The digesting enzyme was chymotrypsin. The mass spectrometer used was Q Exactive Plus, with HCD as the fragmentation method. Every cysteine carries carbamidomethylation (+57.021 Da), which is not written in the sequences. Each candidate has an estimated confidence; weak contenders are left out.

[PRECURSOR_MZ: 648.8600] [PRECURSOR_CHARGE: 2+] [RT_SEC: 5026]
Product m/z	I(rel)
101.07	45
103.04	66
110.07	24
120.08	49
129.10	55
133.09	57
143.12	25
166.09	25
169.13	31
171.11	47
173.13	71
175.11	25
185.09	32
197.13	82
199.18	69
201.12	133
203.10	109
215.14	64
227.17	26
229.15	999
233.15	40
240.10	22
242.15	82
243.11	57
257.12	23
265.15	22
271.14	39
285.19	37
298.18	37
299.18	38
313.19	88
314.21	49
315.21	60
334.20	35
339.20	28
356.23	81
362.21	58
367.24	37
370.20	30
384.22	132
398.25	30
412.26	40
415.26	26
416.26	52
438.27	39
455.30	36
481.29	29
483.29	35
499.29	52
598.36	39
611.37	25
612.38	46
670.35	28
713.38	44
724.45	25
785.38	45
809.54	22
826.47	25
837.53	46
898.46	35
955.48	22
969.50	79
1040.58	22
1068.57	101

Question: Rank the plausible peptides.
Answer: NQLDKADIAVPL
Reliability: 98%

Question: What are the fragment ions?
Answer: y2 at 229.15, b10 at 1068.57, b9 at 969.50, b2 at 243.11, immonium Q at 101.07, b7 at 785.38, b8 at 898.46, b6 at 670.35

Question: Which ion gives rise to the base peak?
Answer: m/z 229.15: y2, the last 2 residues (PL), charge 1+.

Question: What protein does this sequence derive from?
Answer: Microtubule-associated protein 6 (MAP6, Q96JE9), residues 17 to 28.

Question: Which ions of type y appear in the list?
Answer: y2.